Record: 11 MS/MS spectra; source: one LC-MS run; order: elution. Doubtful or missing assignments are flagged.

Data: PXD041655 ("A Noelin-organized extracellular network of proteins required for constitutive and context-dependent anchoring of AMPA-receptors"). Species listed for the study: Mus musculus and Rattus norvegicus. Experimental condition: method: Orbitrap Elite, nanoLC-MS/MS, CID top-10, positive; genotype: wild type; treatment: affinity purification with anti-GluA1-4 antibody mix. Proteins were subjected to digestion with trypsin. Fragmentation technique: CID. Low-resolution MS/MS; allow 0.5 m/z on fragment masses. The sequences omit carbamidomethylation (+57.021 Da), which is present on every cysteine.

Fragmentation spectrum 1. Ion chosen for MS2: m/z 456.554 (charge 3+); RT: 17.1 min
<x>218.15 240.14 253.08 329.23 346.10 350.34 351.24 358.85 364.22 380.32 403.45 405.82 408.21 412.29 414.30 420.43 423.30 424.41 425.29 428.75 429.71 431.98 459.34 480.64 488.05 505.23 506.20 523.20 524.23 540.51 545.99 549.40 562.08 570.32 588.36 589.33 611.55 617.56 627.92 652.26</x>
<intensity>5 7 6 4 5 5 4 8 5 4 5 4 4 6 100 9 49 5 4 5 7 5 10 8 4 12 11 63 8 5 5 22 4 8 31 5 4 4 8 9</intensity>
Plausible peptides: {"(+27.99)-NQHDEKELQAK": "strong"}
Monoisotopic mass: 1366.6477 Da
Ion assignments: 218.15 -> y_2 | 329.23 -> y_3-NH3 | 358.85 -> y_6(2+) | 408.21 -> b_3 | 414.30 -> y_7-H2O(2+) | 423.30 -> y_7(2+) | 459.34 -> y_4 | 505.23 -> b_4-H2O | 523.20 -> b_4 | 524.23 -> b_4 iso1 | 549.40 -> y_9(2+) | 570.32 -> y_5-H2O | 588.36 -> y_5 | 589.33 -> y_5 iso1 | 652.26 -> b_5

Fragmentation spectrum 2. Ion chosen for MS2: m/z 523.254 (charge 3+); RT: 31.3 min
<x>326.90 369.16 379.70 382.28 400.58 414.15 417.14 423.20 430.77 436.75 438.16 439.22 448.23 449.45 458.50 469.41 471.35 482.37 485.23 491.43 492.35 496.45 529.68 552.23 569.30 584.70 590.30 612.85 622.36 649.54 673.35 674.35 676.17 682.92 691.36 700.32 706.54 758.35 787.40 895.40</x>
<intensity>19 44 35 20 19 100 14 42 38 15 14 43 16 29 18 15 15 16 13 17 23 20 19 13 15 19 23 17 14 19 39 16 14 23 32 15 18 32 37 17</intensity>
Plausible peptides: {"PAPATNTQNYATYR": "very strong"}
Monoisotopic mass: 1566.7427 Da
Ion assignments: 382.28 -> b_8-H2O(2+) | 438.16 -> b_5 | 439.22 -> y_3 | 448.23 -> b_9(2+) | 458.50 -> y_7(2+) | 492.35 -> y_4-H2O | 529.68 -> b_10(2+) | 552.23 -> b_6 | 673.35 -> y_5 | 674.35 -> y_5 iso1 | 700.32 -> y_12(2+) | 787.40 -> y_6 | 895.40 -> b_9

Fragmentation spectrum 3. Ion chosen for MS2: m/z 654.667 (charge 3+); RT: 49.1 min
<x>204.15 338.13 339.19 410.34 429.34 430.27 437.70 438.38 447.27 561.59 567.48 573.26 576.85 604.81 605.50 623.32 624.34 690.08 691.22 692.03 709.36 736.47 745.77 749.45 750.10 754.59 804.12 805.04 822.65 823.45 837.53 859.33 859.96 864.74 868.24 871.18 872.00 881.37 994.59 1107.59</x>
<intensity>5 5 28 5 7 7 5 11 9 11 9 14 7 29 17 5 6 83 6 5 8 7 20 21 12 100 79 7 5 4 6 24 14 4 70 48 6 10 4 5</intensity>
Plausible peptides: {"QVQVEGLSGNIKFDQN(+0.98)GK": "strong", "QVQVEGLSGNIKFDQ(+0.98)NGK": "very weak"}
Same sequence; the site is what is uncertain.
Monoisotopic mass: 1960.9854 Da
Ion assignments (top candidate): 204.15 -> y_2 | 338.13 -> b_3-H2O | 339.19 -> b_3-NH3 | 429.34 -> y_4-H2O | 430.27 -> y_4-NH3 | 438.38 -> b_4-NH3 | 447.27 -> y_4 | 561.59 -> y_10(2+) | 573.26 -> y_16-H2O(3+) | 604.81 -> y_11(2+) | 623.32 -> b_6-H2O | 624.34 -> b_6-NH3 | 690.08 -> y_13(2+) | 709.36 -> y_6 | 736.47 -> b_7-H2O | 745.77 -> y_14-H2O(2+) or y_14-NH3(2+) | 749.45 -> b_14-H2O(2+) | 754.59 -> y_14(2+) or b_7 | 804.12 -> y_15(2+) | 822.65 -> b_15(2+) | 837.53 -> y_7 | 859.33 -> y_16-H2O(2+) or y_16-NH3(2+) | 868.24 -> y_16(2+) | 871.18 -> b_16-H2O(2+) | 994.59 -> b_10-H2O | 1107.59 -> b_11-H2O

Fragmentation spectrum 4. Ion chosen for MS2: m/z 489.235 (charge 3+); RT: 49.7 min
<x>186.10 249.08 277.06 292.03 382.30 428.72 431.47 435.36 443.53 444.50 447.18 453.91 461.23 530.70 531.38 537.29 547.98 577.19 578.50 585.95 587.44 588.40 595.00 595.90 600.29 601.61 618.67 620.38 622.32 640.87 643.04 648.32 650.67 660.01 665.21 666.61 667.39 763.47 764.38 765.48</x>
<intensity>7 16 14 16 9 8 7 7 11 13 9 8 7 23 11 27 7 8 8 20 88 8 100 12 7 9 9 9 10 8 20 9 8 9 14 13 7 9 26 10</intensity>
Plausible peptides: {"FEGLTGN(-17.03)VQFNEK": "moderate"}
Ion assignments: 249.08 -> a_2 | 277.06 -> b_2 | 431.47 -> y_7(2+) | 447.18 -> b_4 | 537.29 -> y_4 | 660.01 -> y_12(2+) | 665.21 -> y_5 | 764.38 -> y_6 | 765.48 -> y_6 iso1

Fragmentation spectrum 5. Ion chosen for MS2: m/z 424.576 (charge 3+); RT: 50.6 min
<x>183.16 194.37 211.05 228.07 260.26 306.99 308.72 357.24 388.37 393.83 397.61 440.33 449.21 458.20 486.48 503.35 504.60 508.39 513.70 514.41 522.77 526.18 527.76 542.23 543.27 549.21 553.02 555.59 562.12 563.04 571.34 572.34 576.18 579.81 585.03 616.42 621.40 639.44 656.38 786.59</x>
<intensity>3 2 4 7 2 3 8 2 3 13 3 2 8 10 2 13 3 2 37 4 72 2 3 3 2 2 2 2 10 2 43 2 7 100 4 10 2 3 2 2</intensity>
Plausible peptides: {"LNEQ(+0.98)GLLDKLK": "very strong"}
Monoisotopic mass: 1270.7133 Da
Ion assignments: 211.05 -> b_2-NH3 | 228.07 -> b_2 | 308.72 -> y_5(2+) | 388.37 -> y_3 | 393.83 -> y_7(2+) | 458.20 -> y_8(2+) or a_4 | 503.35 -> y_4 | 522.77 -> y_9(2+) | 579.81 -> y_10(2+) | 616.42 -> y_5 | 656.38 -> b_6

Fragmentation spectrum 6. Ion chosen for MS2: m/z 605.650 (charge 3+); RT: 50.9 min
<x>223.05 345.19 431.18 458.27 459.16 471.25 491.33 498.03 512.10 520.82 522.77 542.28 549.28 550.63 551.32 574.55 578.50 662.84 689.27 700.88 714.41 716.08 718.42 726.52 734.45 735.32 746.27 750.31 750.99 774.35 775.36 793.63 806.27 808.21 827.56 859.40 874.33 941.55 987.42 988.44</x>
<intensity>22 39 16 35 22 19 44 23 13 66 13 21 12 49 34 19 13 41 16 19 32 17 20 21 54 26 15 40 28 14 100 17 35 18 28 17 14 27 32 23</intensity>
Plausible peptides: {"KWQVTAINVGNIN(+0.98)NDK": "weak", "KWQVTAINVGNINN(+0.98)DK": "weak"}
Same sequence; the site is what is uncertain.
Ion assignments (top candidate): 471.25 -> b_8(2+) | 491.33 -> y_4 | 520.82 -> b_9(2+) | 542.28 -> b_4 | 549.28 -> b_10(2+) | 551.32 -> y_10(2+) | 662.84 -> b_12(2+) | 714.41 -> b_6 | 718.42 -> y_6 | 750.99 -> y_14(2+) | 775.36 -> y_7 | 827.56 -> b_7 | 874.33 -> y_8 | 941.55 -> b_8

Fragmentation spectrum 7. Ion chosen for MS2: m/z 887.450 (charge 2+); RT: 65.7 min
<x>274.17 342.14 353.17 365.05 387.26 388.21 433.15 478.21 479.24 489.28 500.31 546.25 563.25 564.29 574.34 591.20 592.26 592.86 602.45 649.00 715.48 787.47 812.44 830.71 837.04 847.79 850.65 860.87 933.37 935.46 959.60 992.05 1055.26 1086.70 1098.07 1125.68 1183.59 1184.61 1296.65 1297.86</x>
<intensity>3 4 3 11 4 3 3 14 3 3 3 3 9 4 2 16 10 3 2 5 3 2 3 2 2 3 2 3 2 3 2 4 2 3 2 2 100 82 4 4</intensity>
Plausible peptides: {"GFCLIPQQS(+27.99)INEAIR": "strong"}
Monoisotopic mass: 1772.8880 Da
Ion assignments: 342.14 -> y_3-NH3 | 365.05 -> b_3 | 478.21 -> b_4 | 479.24 -> b_4 iso1 | 563.25 -> a_5 | 591.20 -> b_5 | 602.45 -> y_5 | 649.00 -> y_11(2+) | 715.48 -> y_6 | 812.44 -> y_7-H2O | 1086.70 -> y_9 | 1183.59 -> y_10 | 1184.61 -> y_10 iso1 | 1296.65 -> y_11

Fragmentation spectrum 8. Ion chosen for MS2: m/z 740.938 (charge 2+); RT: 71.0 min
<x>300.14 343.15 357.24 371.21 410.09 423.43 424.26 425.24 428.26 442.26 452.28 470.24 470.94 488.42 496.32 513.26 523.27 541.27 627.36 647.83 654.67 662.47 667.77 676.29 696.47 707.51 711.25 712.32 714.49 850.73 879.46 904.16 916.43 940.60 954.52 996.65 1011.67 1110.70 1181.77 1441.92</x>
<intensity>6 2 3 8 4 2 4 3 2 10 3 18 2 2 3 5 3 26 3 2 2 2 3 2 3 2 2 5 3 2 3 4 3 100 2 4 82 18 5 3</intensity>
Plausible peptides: {"ADIAVAPLT(+27.99)ITLVR": "very weak", "ADIAVAPLTIT(+27.99)LVR": "very weak"}
Same sequence; the site is what is uncertain.
Ion assignments (top candidate): 300.14 -> b_3 | 343.15 -> a_4 | 371.21 -> b_4 | 442.26 -> a_5 | 452.28 -> b_5-H2O | 470.24 -> b_5 | 470.94 -> y_8(2+) | 488.42 -> y_4 | 513.26 -> a_6 | 523.27 -> b_6-H2O | 541.27 -> b_6 | 647.83 -> y_12(2+) | 696.47 -> y_13-H2O(2+) | 940.60 -> y_8 | 1011.67 -> y_9 | 1110.70 -> y_10 | 1181.77 -> y_11

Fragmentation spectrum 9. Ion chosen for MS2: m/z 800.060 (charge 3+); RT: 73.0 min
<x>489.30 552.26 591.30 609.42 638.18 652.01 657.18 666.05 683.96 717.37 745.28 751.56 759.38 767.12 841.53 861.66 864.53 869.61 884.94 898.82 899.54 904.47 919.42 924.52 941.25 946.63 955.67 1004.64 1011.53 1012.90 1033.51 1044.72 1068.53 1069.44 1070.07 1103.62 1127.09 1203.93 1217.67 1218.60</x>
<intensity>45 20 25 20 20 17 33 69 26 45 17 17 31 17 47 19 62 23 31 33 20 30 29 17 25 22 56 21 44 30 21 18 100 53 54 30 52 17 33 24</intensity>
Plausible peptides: {"N(+0.98)GIGYHYILANLGFM(+15.99)DIDLNK": "strong"}
Monoisotopic mass: 2397.1675 Da
Ion assignments: 489.30 -> y_4 | 552.26 -> b_10(2+) | 591.30 -> y_10(2+) | 609.42 -> b_11(2+) | 666.05 -> b_12(2+) | 683.96 -> y_12(2+) | 717.37 -> y_6 | 841.53 -> b_15(2+) | 864.53 -> y_7 | 869.61 -> y_15-H2O(2+) | 898.82 -> b_16(2+) | 919.42 -> b_8 | 946.63 -> b_17-H2O(2+) | 955.67 -> b_17(2+) | 1011.53 -> y_8 | 1012.90 -> b_18(2+) | 1068.53 -> y_9 | 1069.44 -> y_9 iso1 | 1103.62 -> b_10 | 1217.67 -> b_11 | 1218.60 -> b_11 iso1

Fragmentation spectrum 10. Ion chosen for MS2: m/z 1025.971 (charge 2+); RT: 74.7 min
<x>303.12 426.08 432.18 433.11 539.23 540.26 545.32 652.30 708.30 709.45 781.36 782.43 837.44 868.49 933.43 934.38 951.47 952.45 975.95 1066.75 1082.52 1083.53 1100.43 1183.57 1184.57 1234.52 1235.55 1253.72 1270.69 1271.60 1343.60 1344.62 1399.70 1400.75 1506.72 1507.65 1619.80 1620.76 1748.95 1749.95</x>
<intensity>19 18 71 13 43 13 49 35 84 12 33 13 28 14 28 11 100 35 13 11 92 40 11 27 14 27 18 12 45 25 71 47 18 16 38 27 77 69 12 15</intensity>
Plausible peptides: {"(+27.99)-YAYLLESTMNEYIEQR": "strong"}
Monoisotopic mass: 2049.9354 Da
Ion assignments: 303.12 -> y_2 | 426.08 -> b_3 | 432.18 -> y_3 | 433.11 -> y_3 iso1 | 539.23 -> b_4 | 540.26 -> b_4 iso1 | 545.32 -> y_4 | 652.30 -> b_5 | 708.30 -> y_5 | 709.45 -> y_5 iso1 | 781.36 -> b_6 | 782.43 -> b_6 iso1 | 837.44 -> y_6 | 868.49 -> b_7 | 933.43 -> y_7-H2O | 934.38 -> y_7-H2O iso1 | 951.47 -> y_7 | 952.45 -> y_7 iso1 | 1082.52 -> y_8 | 1083.53 -> y_8 iso1 | 1100.43 -> b_9 | 1183.57 -> y_9 | 1184.57 -> y_9 iso1 | 1270.69 -> y_10 | 1271.60 -> y_10 iso1 | 1343.60 -> b_11 | 1344.62 -> b_11 iso1 | 1399.70 -> y_11 | 1400.75 -> y_11 iso1 | 1506.72 -> b_12 | 1507.65 -> b_12 iso1 | 1619.80 -> b_13 | 1620.76 -> b_13 iso1 | 1748.95 -> b_14 | 1749.95 -> b_14 iso1

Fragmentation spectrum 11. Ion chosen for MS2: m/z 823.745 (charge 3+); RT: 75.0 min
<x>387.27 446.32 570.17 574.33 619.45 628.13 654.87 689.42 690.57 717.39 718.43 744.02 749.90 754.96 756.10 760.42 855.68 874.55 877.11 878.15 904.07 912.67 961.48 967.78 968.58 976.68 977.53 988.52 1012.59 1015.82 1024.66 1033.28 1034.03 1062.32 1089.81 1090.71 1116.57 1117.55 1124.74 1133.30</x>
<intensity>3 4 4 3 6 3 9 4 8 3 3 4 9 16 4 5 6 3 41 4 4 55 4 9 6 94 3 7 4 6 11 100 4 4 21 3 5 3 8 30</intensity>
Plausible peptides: unidentified